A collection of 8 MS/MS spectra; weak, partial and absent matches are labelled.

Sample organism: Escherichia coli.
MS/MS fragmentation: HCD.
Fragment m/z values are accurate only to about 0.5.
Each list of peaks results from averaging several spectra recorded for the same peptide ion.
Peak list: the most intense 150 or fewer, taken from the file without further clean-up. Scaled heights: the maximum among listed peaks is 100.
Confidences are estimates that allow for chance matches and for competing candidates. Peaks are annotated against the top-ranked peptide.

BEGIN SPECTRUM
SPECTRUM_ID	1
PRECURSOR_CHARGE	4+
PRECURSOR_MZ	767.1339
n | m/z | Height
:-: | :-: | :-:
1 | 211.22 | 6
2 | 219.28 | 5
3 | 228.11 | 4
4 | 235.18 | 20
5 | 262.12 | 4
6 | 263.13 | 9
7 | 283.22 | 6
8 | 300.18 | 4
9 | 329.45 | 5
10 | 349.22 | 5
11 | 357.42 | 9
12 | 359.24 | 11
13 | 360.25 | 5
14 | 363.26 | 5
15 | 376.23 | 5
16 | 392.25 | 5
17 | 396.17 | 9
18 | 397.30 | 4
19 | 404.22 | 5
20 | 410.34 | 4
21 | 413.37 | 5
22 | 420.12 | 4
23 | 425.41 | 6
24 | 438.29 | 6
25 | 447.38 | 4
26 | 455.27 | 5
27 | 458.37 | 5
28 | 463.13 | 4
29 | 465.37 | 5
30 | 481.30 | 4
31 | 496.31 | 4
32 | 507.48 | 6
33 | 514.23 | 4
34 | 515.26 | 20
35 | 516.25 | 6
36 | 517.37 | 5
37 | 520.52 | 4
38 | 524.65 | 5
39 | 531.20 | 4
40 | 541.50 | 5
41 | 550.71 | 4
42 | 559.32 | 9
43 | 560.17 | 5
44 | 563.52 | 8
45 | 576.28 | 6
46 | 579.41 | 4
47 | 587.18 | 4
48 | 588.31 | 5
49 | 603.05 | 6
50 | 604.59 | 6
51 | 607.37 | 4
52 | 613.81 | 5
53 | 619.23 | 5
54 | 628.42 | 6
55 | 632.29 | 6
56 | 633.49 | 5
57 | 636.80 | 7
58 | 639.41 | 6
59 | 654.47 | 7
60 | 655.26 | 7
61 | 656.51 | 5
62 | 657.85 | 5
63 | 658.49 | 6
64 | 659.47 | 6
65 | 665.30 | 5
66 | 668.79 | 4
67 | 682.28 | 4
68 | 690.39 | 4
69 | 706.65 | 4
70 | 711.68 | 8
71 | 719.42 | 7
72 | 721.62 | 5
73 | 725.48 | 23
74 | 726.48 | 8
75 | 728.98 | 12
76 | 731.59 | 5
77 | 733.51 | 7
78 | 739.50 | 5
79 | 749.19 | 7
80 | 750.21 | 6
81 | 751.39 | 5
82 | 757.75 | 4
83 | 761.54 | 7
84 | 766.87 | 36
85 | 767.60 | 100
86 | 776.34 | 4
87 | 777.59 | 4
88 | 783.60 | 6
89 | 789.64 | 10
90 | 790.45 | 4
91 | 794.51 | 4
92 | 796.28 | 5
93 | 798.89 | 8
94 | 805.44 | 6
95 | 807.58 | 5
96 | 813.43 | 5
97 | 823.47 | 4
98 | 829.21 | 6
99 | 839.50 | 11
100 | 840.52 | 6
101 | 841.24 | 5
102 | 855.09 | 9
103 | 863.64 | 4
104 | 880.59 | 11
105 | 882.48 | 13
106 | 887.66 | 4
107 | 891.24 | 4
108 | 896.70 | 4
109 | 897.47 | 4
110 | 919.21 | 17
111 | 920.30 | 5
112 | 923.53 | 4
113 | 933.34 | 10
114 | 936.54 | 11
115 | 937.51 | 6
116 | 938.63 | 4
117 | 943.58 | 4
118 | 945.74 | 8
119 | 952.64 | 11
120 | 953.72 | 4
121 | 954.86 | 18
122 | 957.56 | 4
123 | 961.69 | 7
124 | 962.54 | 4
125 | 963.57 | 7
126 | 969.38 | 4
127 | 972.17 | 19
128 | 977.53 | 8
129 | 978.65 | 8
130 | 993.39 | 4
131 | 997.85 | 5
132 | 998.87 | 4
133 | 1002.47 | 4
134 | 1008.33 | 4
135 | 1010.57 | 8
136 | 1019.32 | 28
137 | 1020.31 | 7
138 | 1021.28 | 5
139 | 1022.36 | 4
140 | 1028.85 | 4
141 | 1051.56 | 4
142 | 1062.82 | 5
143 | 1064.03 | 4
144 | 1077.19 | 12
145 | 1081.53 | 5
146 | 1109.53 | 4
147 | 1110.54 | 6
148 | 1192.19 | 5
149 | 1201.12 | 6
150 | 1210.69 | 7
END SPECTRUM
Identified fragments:
  262.12 y2
  359.24 y3
  458.37 y4
  515.26 y5
  628.42 y6
  725.48 y7
  839.50 y8
  952.64 y9
  1051.56 y10
  228.11 b2
  438.29 b4
  682.28 b6
  813.43 b7
  665.30 b6-NH3
  516.25 y5 13C
  726.48 y7 13C
  840.52 y8 13C
  953.72 y9 13C
Potential peptides: {"INPIEDMPYDEN(deam)GTPVDIVLNPLGVPSR": "highly likely, 85%"}
Formula: C135H213N33O46S; Matched intensity: 13%; Cleavages seen: 13 of 27

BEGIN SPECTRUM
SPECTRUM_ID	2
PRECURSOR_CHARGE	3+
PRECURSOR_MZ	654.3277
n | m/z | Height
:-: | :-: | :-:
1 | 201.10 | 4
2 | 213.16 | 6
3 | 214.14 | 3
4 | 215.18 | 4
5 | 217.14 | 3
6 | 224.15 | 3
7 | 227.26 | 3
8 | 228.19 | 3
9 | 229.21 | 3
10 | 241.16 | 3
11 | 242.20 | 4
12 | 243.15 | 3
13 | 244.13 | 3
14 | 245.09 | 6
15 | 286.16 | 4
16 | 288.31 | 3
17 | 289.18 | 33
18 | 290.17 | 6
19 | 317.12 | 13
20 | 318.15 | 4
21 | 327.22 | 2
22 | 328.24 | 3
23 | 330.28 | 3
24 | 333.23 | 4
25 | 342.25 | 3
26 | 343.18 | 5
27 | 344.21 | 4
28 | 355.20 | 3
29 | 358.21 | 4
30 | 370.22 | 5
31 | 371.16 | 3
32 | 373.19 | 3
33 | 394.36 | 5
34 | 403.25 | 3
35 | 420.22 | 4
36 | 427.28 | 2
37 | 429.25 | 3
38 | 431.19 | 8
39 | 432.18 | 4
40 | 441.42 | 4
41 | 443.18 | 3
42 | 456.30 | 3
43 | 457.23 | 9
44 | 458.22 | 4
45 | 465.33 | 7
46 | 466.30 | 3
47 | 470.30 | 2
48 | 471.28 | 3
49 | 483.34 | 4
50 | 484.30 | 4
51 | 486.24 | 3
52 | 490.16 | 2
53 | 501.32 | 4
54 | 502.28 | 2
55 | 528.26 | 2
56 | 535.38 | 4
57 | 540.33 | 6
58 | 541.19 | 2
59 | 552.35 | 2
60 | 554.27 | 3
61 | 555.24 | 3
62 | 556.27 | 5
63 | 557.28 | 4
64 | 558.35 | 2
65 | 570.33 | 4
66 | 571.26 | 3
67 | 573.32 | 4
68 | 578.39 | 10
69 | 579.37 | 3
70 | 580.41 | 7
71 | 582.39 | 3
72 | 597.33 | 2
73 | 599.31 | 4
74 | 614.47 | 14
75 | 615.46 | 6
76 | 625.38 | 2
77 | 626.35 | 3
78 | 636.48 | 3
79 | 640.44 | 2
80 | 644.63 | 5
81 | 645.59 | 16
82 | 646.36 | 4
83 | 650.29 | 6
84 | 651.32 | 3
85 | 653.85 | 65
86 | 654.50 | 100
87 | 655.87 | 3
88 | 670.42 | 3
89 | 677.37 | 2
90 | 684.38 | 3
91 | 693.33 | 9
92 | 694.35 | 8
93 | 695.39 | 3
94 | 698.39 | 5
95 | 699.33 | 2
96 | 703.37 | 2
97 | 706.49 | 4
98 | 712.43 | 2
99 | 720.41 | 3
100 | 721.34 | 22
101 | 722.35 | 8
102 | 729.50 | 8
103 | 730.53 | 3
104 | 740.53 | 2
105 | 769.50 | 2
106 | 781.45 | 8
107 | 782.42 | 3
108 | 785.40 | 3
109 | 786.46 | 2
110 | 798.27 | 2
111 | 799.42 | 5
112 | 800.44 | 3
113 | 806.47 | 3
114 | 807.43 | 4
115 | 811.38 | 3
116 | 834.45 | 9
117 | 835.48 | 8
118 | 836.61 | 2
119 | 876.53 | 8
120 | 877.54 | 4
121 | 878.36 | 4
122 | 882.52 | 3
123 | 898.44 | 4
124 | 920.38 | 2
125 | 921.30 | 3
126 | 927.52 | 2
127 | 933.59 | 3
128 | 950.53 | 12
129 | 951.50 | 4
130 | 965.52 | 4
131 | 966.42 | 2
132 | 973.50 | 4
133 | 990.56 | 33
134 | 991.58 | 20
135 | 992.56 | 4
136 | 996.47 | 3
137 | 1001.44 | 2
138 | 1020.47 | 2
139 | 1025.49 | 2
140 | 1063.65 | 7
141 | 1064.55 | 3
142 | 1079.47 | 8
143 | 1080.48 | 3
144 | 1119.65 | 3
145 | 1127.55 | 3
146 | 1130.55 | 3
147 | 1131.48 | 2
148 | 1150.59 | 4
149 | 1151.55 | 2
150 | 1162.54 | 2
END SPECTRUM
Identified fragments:
  333.23 y2
  420.22 y3
  535.38 y4
  650.29 y5
  721.34 y6
  834.45 y7
  965.52 y8
  483.34 y8++
  1079.47 y9
  540.33 y9++
  1150.59 y10
  213.16 b2
  328.24 b3
  457.23 b4
  570.33 b5
  698.39 b6
  811.38 b7
  882.52 b8
  996.47 b9
  1127.55 b10
  703.37 y6-H2O
  552.35 b5-H2O
  458.22 b4 13C
  651.32 y5 13C
  699.33 b6 13C
  722.35 y6 13C
  966.42 y8 13C
  1080.48 y9 13C
  1151.55 y10 13C
Potential peptides: {"LVDEIQLANMLADDSWK": "almost certain, 99%"}
Formula: C86H137N21O29S; Matched intensity: 16%; Cleavages seen: 14 of 16

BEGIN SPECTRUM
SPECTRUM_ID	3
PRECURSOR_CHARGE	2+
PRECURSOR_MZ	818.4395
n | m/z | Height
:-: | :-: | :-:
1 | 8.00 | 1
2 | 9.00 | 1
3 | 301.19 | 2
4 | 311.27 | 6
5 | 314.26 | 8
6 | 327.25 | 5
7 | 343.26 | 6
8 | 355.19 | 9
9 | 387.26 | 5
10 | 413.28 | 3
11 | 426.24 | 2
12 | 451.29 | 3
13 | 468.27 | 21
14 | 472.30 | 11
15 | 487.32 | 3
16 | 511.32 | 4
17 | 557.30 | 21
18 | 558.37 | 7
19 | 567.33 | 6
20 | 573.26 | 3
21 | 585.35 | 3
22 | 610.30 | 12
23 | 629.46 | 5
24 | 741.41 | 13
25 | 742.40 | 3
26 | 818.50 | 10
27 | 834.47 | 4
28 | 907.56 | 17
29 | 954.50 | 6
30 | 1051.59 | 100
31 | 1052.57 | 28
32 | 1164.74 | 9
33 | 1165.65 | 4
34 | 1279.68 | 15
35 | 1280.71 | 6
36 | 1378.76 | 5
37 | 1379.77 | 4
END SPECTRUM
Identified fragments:
  610.30 y6
  954.50 y9
  1051.59 y10
  1164.74 y11
  1279.68 y12
  1378.76 y13
  472.30 b5
  585.35 b6
  567.33 b6-H2O
  557.30 a6
  1052.57 y10 13C
  1165.65 y11 13C
  1280.71 y12 13C
  1379.77 y13 13C
Potential peptides: {"GTVVDIPALC(cam)DAL(+6)ASK": "highly likely, 90%"}
Formula: C64[13C]6H120N18O24S; Matched intensity: 62%; Cleavages seen: 6 of 15

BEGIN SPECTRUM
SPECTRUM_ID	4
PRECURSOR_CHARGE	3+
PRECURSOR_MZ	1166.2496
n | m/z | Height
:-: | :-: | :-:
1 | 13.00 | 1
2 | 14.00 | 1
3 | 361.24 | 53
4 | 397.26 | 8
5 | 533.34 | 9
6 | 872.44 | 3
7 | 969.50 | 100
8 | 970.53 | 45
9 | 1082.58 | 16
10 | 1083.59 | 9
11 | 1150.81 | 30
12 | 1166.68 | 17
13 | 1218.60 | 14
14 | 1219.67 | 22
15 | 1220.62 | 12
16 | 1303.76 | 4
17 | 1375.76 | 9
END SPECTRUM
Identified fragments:
  361.24 y2
  533.34 y4
  872.44 y7
  969.50 y8
  1082.58 y9
  1219.67 y10
  1375.76 y12
  1150.81 y22++
  397.26 b4
  970.53 y8 13C
  1083.59 y9 13C
  1220.62 y10 13C
Potential peptides: {"APEVN(deam)GTALTIEPGTGLEQGGQGVHIPLPEGDWR": "highly likely, 90%"}
Formula: C153H238N42O52; Matched intensity: 90%; Cleavages seen: 9 of 33

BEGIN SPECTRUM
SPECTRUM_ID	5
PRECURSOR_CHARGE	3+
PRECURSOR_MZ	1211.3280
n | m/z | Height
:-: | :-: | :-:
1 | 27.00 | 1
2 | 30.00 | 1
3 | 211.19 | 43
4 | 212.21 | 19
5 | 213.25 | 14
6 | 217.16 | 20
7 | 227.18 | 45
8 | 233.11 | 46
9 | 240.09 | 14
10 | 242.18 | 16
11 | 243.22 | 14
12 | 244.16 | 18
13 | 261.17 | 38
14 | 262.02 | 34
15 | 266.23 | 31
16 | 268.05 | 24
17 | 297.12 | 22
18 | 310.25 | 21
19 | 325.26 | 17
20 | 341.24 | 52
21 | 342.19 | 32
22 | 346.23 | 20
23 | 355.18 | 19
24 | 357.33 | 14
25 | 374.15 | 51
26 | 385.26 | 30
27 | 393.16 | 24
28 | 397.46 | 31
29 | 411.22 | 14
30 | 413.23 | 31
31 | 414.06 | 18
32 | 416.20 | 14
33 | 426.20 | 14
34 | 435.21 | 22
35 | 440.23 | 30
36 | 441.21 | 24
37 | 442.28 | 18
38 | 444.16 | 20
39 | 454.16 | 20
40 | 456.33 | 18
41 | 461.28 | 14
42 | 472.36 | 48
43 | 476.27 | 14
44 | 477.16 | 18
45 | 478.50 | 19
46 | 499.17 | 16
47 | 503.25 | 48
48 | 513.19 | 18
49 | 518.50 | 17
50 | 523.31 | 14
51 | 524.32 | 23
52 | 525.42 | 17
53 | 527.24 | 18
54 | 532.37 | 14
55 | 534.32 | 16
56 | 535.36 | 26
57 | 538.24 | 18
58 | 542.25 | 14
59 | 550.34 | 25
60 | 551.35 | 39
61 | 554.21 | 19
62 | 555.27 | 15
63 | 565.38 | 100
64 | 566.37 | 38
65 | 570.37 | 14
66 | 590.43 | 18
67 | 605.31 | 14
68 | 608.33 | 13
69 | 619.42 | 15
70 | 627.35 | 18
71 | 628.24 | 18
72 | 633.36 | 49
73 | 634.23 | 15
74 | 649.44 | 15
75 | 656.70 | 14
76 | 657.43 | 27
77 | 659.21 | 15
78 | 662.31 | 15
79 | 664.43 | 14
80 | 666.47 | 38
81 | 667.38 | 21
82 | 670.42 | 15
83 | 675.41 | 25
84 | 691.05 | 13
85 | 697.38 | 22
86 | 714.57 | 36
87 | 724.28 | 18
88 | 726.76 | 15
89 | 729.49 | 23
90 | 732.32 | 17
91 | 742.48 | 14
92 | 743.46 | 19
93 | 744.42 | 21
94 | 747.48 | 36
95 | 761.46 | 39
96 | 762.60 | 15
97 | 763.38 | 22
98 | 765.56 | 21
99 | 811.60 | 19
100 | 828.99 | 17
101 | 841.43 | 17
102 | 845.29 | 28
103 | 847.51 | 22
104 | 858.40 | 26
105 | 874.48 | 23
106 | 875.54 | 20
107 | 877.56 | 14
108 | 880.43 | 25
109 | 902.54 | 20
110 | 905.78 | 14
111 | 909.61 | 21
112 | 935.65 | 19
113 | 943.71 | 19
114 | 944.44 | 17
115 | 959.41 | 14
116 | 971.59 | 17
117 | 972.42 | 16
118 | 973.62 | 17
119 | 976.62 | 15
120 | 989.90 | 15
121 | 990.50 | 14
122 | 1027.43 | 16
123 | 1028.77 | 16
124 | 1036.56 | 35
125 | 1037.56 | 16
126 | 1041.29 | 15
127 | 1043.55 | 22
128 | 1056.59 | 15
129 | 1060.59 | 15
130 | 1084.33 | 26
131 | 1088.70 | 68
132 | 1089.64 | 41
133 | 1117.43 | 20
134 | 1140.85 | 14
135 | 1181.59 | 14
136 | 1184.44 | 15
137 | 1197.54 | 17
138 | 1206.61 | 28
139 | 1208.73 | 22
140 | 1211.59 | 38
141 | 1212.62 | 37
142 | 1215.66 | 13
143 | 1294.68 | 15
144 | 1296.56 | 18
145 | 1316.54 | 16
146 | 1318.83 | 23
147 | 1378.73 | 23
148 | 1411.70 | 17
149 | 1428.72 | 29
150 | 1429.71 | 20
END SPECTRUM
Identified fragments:
  266.23 y2
  397.46 y3
  565.38 y5
  666.47 y6
  765.56 y7
  880.43 y8
  1036.56 y10
  1206.61 y12
  1378.73 y14
  633.36 b6
  761.46 b7
  874.48 b8
  1088.70 b10
  1428.72 b13
  747.48 y7-H2O
  743.46 b7-H2O
  744.42 b7-NH3
  971.59 b9-H2O
  566.37 y5 13C
  634.23 b6 13C
  667.38 y6 13C
  762.60 b7 13C
  1037.56 y10 13C
  1089.64 b10 13C
  1429.71 b13 13C
Potential peptides: {"ITL(+6)QNGKLN(deam)VPENPIIPYIEGDGIGVDVTPAML(+6)K": "more likely than not, 75%", "ITL(+6)QN(deam)GKLNVPENPIIPYIEGDGIGVDVTPAML(+6)K": "less likely, 10%", "ITL(+6)QNGKLNVPEN(deam)PIIPYIEGDGIGVDVTPAML(+6)K": "less likely, 5%"}

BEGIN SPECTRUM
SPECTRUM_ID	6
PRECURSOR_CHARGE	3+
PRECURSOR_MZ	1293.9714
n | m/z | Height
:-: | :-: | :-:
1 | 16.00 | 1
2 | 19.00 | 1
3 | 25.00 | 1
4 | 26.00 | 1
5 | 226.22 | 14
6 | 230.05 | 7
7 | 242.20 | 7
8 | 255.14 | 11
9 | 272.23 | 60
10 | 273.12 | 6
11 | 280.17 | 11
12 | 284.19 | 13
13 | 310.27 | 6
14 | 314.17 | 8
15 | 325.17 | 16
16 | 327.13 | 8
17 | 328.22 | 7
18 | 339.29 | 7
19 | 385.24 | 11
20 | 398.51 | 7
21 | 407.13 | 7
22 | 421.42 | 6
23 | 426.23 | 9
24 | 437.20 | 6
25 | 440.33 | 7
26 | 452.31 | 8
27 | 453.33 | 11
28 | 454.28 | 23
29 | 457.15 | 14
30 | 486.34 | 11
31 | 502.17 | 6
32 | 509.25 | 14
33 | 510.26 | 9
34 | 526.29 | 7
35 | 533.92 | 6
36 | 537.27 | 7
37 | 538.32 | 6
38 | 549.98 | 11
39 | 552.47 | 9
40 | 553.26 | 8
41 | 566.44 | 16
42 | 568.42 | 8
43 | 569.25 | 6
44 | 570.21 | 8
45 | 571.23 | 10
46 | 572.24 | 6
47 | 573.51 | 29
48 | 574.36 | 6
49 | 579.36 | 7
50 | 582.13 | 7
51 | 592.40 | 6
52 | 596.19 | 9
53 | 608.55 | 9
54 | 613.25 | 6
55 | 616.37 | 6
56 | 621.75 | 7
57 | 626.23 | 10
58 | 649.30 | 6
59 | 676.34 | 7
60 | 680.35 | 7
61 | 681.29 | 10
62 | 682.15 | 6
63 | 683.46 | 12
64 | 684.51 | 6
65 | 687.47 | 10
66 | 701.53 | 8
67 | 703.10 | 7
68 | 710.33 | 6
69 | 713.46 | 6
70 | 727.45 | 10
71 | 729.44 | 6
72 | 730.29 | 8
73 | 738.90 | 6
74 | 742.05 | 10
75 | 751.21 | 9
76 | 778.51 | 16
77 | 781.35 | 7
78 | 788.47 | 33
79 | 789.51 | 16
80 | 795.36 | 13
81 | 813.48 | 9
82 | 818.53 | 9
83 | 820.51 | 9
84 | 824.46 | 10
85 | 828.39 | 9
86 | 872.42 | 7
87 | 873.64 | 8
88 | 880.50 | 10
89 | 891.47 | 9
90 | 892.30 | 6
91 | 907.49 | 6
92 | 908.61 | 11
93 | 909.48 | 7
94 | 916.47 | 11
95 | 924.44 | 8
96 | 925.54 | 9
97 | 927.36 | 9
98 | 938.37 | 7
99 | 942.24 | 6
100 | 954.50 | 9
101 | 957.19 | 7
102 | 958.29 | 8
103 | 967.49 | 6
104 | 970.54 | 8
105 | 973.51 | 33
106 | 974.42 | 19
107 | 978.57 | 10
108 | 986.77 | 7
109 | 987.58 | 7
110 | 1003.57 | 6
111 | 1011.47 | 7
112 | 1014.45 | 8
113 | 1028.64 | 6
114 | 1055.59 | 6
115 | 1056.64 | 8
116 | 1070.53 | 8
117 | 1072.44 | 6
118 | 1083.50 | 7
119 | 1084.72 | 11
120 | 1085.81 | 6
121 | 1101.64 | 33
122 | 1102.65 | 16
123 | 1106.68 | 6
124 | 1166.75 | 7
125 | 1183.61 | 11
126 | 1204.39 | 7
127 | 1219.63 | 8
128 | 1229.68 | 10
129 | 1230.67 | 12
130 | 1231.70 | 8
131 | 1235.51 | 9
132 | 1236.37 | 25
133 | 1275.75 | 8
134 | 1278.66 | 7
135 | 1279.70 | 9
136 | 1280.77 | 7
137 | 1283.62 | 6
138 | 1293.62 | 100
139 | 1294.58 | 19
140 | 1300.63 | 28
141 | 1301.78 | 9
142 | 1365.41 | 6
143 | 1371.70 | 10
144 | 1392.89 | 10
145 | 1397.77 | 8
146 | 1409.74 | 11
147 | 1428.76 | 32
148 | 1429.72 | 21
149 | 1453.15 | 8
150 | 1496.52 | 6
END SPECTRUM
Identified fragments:
  272.23 y2
  385.24 y3
  573.51 y5
  701.53 y6
  788.47 y7
  916.47 y8
  973.51 y9
  1101.64 y10
  1229.68 y11
  1300.63 y12
  1371.70 y13
  1428.76 y14
  1236.37 y24++
  242.20 b2
  727.45 b6
  954.50 b8
  1183.61 b10
  1409.74 b12
  255.14 y2-NH3
  683.46 y6-H2O
  824.46 b7-NH3
  1279.70 b11-NH3
  486.34 y4 or b4
  574.36 y5 13C
  789.51 y7 13C
  974.42 y9 13C
  1102.65 y10 13C
  1280.77 b11-NH3 13C
  1301.78 y12 13C
  1429.72 y14 13C
Potential peptides: {"LQFPQLNLDNLIPLN(deam)ETAN(deam)GEN(deam)GAAQQGQSQSTLPR": "highly likely, 85%", "LQFPQLN(deam)LDNLIPLNETAN(deam)GEN(deam)GAAQQGQSQSTLPR": "less likely, 10%"}
Formula: C165H263N47O61; Matched intensity: 33%; Cleavages seen: 17 of 35

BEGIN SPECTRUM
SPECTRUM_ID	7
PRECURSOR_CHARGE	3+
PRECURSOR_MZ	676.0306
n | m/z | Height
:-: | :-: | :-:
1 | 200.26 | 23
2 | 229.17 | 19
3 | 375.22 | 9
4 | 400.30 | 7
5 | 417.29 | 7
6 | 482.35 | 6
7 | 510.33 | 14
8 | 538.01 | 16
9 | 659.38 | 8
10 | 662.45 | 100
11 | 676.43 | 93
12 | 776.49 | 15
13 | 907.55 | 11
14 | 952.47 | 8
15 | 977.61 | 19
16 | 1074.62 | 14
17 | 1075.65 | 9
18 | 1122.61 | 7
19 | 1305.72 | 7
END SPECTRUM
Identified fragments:
  662.45 y6
  977.61 y9
  1074.62 y10
  538.01 y10++
  1305.72 y13
  200.26 b2
  952.47 b9
  1075.65 y10 13C
Potential peptides: {"AQIFNFSSGPAMLPAEVL(+6)K": "highly likely, 90%"}
Formula: C87[13C]6H146N22O26S; Matched intensity: 50%; Cleavages seen: 5 of 18

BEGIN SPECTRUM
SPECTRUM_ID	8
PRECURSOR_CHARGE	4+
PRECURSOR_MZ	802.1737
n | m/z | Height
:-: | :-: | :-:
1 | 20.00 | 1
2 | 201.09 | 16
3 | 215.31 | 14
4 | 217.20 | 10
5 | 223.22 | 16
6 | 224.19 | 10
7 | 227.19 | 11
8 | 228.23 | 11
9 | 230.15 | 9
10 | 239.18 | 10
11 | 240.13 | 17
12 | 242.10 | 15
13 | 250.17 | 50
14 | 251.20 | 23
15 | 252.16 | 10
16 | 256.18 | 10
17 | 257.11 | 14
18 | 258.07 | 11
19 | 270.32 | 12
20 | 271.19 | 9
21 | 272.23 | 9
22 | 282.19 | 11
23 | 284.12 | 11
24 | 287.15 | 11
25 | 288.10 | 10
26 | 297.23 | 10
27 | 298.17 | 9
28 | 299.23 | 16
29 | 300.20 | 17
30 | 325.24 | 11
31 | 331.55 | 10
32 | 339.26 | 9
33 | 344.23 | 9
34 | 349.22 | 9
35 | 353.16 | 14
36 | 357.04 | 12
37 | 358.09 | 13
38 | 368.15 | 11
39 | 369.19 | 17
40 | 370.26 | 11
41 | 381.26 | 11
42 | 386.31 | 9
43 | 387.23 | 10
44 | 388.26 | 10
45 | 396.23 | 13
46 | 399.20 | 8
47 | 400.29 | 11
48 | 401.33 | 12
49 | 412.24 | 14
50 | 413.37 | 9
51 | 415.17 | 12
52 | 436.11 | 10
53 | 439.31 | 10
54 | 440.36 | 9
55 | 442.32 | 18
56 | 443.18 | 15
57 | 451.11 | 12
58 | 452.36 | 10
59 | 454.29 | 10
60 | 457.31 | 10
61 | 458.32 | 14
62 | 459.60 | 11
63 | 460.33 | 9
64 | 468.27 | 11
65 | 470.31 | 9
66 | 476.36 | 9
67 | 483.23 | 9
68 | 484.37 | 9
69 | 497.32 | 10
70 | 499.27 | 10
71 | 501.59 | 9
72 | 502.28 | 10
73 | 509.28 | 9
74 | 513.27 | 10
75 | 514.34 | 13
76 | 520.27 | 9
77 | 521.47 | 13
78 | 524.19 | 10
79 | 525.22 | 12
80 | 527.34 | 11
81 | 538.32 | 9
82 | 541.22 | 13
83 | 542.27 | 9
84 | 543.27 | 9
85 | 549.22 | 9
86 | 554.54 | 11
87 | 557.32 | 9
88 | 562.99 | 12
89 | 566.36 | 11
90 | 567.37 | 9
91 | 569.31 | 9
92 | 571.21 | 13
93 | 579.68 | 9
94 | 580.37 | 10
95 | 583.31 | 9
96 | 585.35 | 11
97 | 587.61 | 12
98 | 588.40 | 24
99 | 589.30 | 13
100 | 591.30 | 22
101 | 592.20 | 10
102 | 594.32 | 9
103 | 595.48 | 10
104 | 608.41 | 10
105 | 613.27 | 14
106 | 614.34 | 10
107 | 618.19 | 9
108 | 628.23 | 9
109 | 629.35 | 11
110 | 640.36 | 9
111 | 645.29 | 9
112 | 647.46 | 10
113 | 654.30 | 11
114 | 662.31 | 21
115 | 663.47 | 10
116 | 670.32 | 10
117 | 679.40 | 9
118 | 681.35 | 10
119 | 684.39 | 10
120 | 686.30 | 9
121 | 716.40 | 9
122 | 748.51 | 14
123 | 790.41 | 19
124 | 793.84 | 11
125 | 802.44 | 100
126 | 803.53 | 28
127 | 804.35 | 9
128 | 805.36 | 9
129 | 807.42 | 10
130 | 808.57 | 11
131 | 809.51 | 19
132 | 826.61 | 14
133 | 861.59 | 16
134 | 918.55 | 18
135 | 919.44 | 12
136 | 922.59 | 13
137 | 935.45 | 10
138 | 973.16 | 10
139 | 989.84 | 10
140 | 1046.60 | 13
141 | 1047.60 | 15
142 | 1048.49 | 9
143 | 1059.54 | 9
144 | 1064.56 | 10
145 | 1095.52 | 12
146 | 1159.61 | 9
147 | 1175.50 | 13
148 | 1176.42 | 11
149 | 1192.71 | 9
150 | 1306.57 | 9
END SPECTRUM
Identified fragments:
  861.59 y8
  520.27 b5
  591.30 b6
  662.31 b7
  790.41 b8
  918.55 b9
  1175.50 b11
  588.40 b11++
  1306.57 b12
  227.19 y2-NH3
  325.24 y3-H2O
  439.31 y4-NH3
  566.36 y5-H2O
  387.23 b4-H2O
  502.28 b5-H2O
  223.22 a2
  1046.60 y10 or b10
  592.20 b6 13C
  663.47 b7 13C
  919.44 b9 13C
  1176.42 b11 13C
Potential peptides: {"HIGPDAAQQQEMLNAVGAQSLNAL(+6)TGQIVPK": "highly likely, 90%"}
Formula: C131[13C]6H227N41O45S; Matched intensity: 16%; Cleavages seen: 8 of 30